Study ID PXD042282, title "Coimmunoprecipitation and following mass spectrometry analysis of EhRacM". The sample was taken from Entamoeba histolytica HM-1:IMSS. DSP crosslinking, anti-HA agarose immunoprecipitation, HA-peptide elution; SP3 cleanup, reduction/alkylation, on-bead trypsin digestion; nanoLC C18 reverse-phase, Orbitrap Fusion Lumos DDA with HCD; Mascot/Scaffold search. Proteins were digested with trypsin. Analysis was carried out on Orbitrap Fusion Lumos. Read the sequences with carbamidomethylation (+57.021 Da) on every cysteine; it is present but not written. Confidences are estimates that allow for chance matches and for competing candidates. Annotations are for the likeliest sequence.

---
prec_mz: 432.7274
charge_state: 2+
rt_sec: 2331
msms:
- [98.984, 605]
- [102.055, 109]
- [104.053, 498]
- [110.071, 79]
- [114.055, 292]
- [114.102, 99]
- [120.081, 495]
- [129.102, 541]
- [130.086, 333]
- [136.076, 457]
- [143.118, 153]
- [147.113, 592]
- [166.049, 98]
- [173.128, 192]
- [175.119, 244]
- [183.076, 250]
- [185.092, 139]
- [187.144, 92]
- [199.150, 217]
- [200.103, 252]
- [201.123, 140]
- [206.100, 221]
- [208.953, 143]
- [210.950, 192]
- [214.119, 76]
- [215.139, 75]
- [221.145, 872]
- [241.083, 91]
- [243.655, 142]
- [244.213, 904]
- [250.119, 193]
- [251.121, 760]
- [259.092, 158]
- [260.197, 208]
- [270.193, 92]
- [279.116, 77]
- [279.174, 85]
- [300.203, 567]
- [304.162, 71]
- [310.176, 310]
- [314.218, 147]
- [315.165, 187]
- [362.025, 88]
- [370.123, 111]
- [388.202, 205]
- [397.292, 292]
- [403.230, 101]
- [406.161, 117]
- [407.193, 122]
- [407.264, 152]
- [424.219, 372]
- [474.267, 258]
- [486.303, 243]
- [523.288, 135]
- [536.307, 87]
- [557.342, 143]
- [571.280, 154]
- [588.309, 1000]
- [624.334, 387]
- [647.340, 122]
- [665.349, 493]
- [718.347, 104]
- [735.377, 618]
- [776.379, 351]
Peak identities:
m/z 147.113: y1 +K
m/z 260.197: y2 +L
m/z 407.264: y3 +F
m/z 536.307: y4 +E
m/z 665.349: y5 +E
m/z 200.103: b2 +AQ
m/z 718.347: b6
m/z 129.102: y1-H2O
m/z 130.086: y1-NH3
m/z 647.340: y5-H2O
m/z 776.379: y6-NH3
m/z 388.202: y6-H2O^2
m/z 183.076: b2-NH3
m/z 406.161: internal EEF
m/z 102.055: Imm-E
m/z 120.081: Imm-F
Proposed peptide: AQEEFLK (confidence 99%)
Calculated monoisotopic mass: 863.4389 Da; Protein: isoleucine--tRNA ligase (EHI_177660, C4LY19); Protein positions: 1013-1019; Taxon: Entamoeba histolytica; Precursor neutral mass: 863.440 Da
Probable co-eluting peptide: MFNAVER (2+, m/z 433.71): y1 175.119, b2 279.116, y2 304.162, y3 403.230, y4 474.267, y5 588.309, y6 735.377